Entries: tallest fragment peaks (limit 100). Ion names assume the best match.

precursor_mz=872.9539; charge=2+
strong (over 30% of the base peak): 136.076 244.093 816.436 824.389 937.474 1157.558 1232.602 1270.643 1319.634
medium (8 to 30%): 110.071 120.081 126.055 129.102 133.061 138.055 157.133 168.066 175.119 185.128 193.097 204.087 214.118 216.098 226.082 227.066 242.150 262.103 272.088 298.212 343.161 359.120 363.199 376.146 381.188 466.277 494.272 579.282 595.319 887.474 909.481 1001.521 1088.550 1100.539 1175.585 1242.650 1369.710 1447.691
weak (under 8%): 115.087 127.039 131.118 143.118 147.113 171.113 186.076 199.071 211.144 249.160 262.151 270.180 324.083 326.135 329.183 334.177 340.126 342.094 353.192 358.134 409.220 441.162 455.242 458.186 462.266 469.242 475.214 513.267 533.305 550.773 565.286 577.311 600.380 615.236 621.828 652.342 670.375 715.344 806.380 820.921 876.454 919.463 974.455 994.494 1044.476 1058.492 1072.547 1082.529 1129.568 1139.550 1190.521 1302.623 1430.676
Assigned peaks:
m/z 175.119: y1 +R
m/z 262.151: y2 +S
m/z 363.199: y3 +T
m/z 462.266: y4 +V
m/z 533.305: y5 +A
m/z 816.436: y7 +PW
m/z 887.474: y8 +A
m/z 1001.521: y9 +N
m/z 1088.550: y10 +S
m/z 1175.585: y11 +S
m/z 1232.602: y12 +G
m/z 1319.634: y13 +S
m/z 1447.691: y14 +Q
m/z 185.128: b2 +AI
m/z 298.212: b3 +L
m/z 1430.676: y14-NH3
m/z 715.344: y14-H2O++
m/z 157.133: a2
m/z 329.183: int. LQS
Potential peptides:
1. AILQSGSSNAPWAVTSR [0.99]
Mods: none
Formula: C75H121N23O25
Precursor mass error: +1.6 ppm
Matched intensity: 24%
Bond coverage: 14 of 16
Source protein: Cholinesterase (BCHE, P32749)
Residues: 248-264
Organism: Bos taurus
Residues the ladder does not order: A1-I2, P11-W12

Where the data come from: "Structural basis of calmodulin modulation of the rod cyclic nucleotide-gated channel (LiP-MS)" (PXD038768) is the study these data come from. The sample under study is from Bos taurus. Sample details: material: rod outer segment membranes. Digestion: trypsin. The peptide ions were fragmented by HCD; the mass spectrometer was Orbitrap Exploris 480.